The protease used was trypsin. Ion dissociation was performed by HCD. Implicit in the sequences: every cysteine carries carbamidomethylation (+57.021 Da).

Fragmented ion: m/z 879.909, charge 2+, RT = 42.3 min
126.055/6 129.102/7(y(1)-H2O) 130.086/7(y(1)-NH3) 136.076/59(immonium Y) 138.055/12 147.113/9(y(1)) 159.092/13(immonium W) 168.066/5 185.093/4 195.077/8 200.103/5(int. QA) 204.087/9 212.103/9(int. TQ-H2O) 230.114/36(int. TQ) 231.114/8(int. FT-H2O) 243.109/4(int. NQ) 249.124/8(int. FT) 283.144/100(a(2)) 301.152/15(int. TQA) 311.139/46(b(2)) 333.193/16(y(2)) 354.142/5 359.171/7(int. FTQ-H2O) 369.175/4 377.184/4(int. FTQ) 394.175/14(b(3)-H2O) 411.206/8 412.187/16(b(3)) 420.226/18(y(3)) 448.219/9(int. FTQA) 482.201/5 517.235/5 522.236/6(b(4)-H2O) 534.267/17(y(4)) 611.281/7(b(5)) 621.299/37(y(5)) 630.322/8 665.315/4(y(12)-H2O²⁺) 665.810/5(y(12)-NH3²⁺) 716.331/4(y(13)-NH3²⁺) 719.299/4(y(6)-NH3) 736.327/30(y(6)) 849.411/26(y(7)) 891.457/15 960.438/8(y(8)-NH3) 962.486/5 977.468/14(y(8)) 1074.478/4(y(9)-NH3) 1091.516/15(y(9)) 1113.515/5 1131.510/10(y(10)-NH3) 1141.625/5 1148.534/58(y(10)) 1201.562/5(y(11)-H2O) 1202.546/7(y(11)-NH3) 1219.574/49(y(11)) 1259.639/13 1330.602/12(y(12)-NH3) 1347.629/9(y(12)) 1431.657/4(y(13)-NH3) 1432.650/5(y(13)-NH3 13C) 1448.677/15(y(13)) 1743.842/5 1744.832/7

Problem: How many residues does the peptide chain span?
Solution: Number of residues: 15.

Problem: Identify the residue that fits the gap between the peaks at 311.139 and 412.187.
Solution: The observed gap, 101.048, agrees with the residue mass of threonine (T), 101.048.

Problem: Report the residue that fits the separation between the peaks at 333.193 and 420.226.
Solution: Measured gap 87.033 versus residue mass 87.032: a match to serine (S).

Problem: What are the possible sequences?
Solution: YFTQAGNQLDSNSWK
P(correct): 99%

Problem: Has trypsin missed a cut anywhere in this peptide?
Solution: It has none.